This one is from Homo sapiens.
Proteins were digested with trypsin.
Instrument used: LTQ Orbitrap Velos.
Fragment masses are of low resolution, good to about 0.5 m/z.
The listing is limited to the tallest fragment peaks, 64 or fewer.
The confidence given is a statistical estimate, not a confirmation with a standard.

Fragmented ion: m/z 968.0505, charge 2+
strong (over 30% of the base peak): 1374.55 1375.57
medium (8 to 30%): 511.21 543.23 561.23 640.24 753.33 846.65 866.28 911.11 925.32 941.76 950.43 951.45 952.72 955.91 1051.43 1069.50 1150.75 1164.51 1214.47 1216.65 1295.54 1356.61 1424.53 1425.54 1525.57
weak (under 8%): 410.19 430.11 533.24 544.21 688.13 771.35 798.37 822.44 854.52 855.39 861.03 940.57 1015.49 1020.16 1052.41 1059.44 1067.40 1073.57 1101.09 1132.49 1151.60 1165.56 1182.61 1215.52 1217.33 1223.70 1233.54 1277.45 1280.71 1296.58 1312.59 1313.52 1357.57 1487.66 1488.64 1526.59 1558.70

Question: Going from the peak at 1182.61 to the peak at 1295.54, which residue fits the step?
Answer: gap=112.93; residue=leucine or isoleucine (L/I); residue mass=113.08

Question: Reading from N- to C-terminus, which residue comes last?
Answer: Arginine, symbol R.

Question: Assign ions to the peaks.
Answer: 410.19: y(3)+, 511.21: y(4)+, 866.28: y(7)+, 1051.43: y(9)+, 1164.51: y(10)+, 1374.55: y(12)+, 1487.66: y(13)+, 1558.70: y(14)+, 561.23: b(6)+, 771.35: b(8)+, 1069.50: b(11)+, 1182.61: b(12)+, 1295.54: b(13)+, 1424.53: b(14)+, 1525.57: b(15)+, 1356.61: y(12)-H2O+, 430.11: b(5)-H2O+, 543.23: b(6)-H2O+, 533.24: a(6)+, 640.24: y(5)+ or b(7)-H2O+, 753.33: y(6)+ or b(8)-H2O+, 544.21: b(6)-H2O+ isotope, 1296.58: b(13)+ isotope, 1375.57: y(12)+ isotope, 1425.54: b(14)+ isotope, 1488.64: y(13)+ isotope, 1526.59: b(15)+ isotope

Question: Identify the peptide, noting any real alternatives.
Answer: TGAFALPILNALLETPQR[Label:13C(6)15N(4)] - 99%

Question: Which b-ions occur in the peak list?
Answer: b6, b8, b11, b12, b13, b14 and b15.